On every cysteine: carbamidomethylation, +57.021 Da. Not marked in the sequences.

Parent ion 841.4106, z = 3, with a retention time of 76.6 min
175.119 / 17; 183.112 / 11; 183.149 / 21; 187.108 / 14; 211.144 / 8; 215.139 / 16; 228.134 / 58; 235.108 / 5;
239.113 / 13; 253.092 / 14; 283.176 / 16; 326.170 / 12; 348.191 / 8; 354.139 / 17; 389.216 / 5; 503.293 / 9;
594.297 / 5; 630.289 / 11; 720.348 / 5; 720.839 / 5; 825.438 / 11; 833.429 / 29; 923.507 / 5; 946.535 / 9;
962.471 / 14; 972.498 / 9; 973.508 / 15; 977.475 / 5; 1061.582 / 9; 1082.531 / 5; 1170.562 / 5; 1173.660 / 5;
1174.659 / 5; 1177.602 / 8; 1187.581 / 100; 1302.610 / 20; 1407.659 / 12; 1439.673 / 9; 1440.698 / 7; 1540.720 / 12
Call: LGGMSFLYITHDPQEGCITLNR [0.90]
Theoretical neutral mass: 2521.2094 Da | Mass error: +0.2 ppm | Backbone bonds with an ion: 10 of 21 | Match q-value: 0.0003 | Taxon: Dreissena polymorpha | Stretches of unproven order: L1-G3, S5-I9, P13-Q14, G16-I18, T19-N21
Fragment matches:
y10	1187.581
b3	228.134
y7	833.429
y11	1302.610
y1	175.119
int. THD	354.139
int. IT	215.139
int. HD	253.092
y8	962.471
int. TH	239.113
y13	1540.720
y12	1439.673
y4	503.293
int. SFL	348.191
y10-NH3	1170.562
y18^2+	1082.531
int. SF	235.108
y10^2+	594.297

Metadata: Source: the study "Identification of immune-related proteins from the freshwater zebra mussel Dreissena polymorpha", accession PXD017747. Origin (species): Dreissena polymorpha. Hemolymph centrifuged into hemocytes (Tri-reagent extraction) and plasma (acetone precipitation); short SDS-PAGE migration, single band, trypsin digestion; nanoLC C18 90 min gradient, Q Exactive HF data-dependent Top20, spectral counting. Digestion was done with trypsin. Spectra were acquired on Q Exactive HF.